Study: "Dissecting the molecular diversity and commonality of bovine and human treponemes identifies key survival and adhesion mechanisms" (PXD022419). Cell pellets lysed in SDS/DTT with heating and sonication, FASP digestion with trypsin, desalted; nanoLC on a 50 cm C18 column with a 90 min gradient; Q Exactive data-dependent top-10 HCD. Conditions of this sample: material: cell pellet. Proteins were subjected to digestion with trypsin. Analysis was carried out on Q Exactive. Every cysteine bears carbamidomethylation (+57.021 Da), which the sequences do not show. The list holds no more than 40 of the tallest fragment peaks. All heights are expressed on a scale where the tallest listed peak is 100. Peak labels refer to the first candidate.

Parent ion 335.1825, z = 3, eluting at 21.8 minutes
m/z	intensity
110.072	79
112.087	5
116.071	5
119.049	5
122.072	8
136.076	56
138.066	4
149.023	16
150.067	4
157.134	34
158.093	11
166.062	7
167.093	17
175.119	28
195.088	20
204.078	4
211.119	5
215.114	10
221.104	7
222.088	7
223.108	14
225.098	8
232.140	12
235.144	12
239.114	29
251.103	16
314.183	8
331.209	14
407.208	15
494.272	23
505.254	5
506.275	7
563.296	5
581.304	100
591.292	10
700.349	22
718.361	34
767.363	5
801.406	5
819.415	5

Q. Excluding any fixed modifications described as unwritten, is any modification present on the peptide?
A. No reportable modification.

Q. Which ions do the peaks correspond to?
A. 175.12 = y1 +R, 232.14 = y2 +G, 331.21 = y3 +V, 494.27 = y4 +Y, 581.30 = y5 +S, 718.36 = y6 +H, 819.42 = y7 +T, 158.09 = y1-17, 215.11 = y2-17, 314.18 = y3-17, 563.30 = y5-18, 700.35 = y6-18, 801.41 = y7-18, 157.13 = a2, 211.12 = int(TH-28), 221.10 = int(TH-18), 223.11 = int(SY-28), 225.10 = int(HS), 239.11 = int(TH), 251.10 = int(SY), 110.07 = immonium H, 112.09 = immonium R-17, 136.08 = immonium Y

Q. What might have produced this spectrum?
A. ALTHSYVGR [secure, 99%]

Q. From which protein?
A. Large ribosomal subunit protein bL20 (rplT, A0A0B7H092, Treponema phagedenis), residues 42 to 50.

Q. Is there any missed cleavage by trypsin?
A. No, none.